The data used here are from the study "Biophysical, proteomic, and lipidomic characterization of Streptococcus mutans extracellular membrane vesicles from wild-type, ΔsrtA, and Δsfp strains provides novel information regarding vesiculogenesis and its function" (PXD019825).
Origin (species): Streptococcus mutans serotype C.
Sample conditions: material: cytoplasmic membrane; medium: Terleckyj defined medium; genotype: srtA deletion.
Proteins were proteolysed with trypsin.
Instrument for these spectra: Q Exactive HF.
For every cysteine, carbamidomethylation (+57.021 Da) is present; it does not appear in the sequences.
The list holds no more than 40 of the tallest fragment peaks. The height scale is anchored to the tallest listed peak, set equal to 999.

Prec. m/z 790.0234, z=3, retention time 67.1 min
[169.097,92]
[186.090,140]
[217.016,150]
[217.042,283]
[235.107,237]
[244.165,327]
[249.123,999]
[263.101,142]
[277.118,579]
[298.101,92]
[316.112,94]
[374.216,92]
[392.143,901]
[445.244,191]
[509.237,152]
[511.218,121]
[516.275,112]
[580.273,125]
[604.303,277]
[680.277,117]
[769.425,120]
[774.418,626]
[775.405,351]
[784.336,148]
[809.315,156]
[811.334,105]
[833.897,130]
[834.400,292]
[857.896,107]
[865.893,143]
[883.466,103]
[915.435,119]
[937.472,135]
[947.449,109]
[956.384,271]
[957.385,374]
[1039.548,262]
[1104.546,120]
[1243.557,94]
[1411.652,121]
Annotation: 249.123 -> a2, 277.118 -> b2, 392.143 -> b3, 509.237 -> y5, 516.275 -> y6-CH4SO, 580.273 -> y6, 784.336 -> precursor-NH3³⁺, 833.897 -> y17-CH4SO²⁺, 865.893 -> y17²⁺, 915.435 -> y18²⁺, 947.449 -> y10, 1039.548 -> y12-CH4SO
Rank 1: FEDFVFNDNHGVNGPVAGM[Oxidation]SAK
Chance of being right: 90%
Lower-ranked matches: nothing close
Mods: oxidation on M19
Elemental formula: C104H150N28O34S
Theoretical neutral mass: 2367.0590 Da
Precursor error: -4.5 ppm
Bond coverage: 7 of 21
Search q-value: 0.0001
Organism: Streptococcus mutans
Observed mass: 2367.048 Da